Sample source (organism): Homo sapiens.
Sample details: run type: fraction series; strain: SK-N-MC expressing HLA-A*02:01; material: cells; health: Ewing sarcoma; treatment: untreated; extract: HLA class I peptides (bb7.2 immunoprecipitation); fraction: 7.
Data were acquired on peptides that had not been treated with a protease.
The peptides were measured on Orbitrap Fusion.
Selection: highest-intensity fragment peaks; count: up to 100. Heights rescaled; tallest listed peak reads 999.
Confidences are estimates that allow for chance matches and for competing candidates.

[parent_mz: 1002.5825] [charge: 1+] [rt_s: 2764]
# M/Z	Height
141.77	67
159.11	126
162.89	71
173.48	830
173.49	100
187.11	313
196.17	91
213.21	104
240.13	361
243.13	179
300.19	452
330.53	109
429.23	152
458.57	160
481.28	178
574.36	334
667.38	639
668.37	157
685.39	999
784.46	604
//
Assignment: SVLEKQVSL
Confidence: 99%
Mods: none | Chemical formula: C44H79N11O15 | Theoretical neutral mass: 1001.5757 Da | Error: -0.5 ppm | Cleavages seen: 5 of 8 | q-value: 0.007 | Measured neutral mass: 1001.575 Da | Order not shown by the fragments: S1-V2, K5-Q6, S8-L9
Peak identities: y(5) (574.36), b(2) (187.11), b(3) (300.19), b(4) (429.23), b(6) (685.39), b(7) (784.46), b(6)-H2O (667.38), b(6)-NH3 (668.37), a(2) (159.11), int(LE) (243.13)